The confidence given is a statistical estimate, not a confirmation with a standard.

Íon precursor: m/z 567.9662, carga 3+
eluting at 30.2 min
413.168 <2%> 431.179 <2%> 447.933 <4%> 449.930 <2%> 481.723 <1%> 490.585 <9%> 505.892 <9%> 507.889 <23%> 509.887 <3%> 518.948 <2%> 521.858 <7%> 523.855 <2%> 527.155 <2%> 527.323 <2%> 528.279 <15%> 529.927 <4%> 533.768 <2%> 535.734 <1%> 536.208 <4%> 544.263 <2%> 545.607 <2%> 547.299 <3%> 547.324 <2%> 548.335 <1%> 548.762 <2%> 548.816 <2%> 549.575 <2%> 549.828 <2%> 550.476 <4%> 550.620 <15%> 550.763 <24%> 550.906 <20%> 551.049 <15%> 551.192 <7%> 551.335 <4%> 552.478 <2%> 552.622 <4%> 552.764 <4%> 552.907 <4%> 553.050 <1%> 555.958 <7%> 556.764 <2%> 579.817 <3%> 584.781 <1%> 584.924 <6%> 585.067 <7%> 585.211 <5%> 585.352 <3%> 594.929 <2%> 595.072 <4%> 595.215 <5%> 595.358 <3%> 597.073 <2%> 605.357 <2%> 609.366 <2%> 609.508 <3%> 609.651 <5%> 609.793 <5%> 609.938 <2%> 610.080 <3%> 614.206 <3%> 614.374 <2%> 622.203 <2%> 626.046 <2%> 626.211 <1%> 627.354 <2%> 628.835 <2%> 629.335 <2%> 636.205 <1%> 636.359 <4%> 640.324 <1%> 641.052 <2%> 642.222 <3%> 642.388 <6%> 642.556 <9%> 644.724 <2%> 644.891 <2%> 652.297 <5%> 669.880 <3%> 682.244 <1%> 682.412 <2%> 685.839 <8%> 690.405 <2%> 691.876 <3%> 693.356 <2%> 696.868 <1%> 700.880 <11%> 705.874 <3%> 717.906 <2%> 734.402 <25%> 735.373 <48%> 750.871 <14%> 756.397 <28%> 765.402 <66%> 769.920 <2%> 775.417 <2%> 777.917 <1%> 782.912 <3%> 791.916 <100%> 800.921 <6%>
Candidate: TAEEIQERRQEVLT, almost certain, 99%
Modified residues: none; Chemical formula: C70H120N22O27; Monoisotopic mass: 1700.8693 Da; Explained intensity: 43%; Protein: Spectrin alpha chain, erythrocytic 1 (SPTA1, P02549); Residues the ladder does not order: Q6-E11
What each peak is: 579.82 y9++, 636.36 y10++, 700.88 y11++, 765.40 y12++, 800.92 y13++, 431.18 b4, 544.26 b5, 685.84 b11++, 735.37 b12++, 791.92 b13++, 627.35 y10-H2O++, 691.88 y11-H2O++, 756.40 y12-H2O++, 413.17 b4-H2O, 782.91 b13-H2O++

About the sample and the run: Species: Homo sapiens. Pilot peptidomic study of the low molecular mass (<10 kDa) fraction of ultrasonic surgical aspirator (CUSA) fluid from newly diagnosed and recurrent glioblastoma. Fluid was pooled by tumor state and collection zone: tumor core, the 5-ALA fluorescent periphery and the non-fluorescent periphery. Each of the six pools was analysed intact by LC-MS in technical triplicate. Experimental condition: material: CUSA fluid from 5-ALA negative periphery; clinical group: newly diagnosed glioblastoma; extract: <10 kDa filtrate, intact peptides (FASP); pooling: pooled across patients. Enzyme field: none; sample not digested. Note that the instrument was LTQ Orbitrap Elite.